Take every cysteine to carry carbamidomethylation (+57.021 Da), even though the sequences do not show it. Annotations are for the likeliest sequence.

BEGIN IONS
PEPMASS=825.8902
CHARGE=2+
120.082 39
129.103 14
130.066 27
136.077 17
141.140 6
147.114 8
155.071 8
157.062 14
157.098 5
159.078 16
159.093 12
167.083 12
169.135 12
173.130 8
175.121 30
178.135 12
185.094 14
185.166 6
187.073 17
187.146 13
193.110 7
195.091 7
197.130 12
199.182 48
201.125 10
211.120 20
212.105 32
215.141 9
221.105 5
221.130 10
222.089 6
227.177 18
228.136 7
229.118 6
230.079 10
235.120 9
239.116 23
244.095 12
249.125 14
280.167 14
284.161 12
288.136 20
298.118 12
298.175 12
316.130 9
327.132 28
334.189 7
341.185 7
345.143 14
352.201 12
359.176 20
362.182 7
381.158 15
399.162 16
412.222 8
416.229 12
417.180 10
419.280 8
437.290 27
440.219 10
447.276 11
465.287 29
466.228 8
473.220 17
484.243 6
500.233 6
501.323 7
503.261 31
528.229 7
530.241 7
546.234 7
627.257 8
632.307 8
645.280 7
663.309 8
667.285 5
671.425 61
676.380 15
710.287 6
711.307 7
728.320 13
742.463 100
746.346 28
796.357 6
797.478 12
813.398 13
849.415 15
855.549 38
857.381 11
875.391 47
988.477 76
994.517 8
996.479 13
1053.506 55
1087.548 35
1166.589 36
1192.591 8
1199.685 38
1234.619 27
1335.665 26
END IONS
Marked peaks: y1 +R = 175.121, y4 +PSG = 416.229, y5 +S = 503.261, y6 +E = 632.307, y7 +N = 746.346, y8 +E = 875.391, y9 +I = 988.477, y10 +V = 1087.548, y11 +F = 1234.619, y12 +T = 1335.665, b2 +EW = 316.130, b3 +T = 417.180, y8-H2O = 857.381, b2-H2O = 298.118, b4-H2O = 546.234, a2 = 288.136, imm. F = 120.082, imm. W = 159.093
Call: EWTFVIENESPSGR - 0.99
Modified residues: none | Elemental formula: C73H107N19O25 | Error: -1.6 ppm | Explained intensity: 26% | Backbone bonds with an ion: 10 of 13 | Species: Homo sapiens | Measured neutral mass: 1649.766 Da | Order taken from the database: E1-W2, P11-G13

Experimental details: Source organism: Homo sapiens. Experimental condition: strain: Jurkat clone E6-1; material: cells; medium: RPMI-1640 with 10% FBS. Cleaved with trypsin. The experiment used Q Exactive as its mass spectrometer. The software merged each recognised isotope cluster into one peak at charge 1.